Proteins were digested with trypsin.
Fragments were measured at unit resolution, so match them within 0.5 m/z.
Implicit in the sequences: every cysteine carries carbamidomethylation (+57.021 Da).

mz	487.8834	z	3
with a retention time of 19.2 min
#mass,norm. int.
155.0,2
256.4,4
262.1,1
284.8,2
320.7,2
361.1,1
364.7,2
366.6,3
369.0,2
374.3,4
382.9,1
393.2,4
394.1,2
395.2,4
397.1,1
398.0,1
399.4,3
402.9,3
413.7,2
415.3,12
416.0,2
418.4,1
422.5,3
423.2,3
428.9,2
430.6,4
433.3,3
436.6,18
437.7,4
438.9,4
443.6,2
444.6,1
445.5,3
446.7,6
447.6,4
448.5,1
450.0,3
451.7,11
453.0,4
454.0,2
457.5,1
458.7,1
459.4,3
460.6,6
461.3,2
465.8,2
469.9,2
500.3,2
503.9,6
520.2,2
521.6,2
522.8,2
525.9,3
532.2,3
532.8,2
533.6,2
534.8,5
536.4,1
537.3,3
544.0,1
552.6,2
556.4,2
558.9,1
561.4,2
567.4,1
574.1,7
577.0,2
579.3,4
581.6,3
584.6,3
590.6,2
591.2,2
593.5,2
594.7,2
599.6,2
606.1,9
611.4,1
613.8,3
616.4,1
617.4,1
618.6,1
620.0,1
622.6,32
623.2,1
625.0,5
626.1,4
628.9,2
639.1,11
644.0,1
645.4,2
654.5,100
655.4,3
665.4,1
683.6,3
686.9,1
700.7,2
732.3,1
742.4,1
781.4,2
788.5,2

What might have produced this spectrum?
GPPM[Oxidation]M[Oxidation]GAGYGHGAAR [99%]

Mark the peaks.
374.3 -> y_4, 606.1 -> y_12++, 654.5 -> y_13++, 436.6 -> y_13+++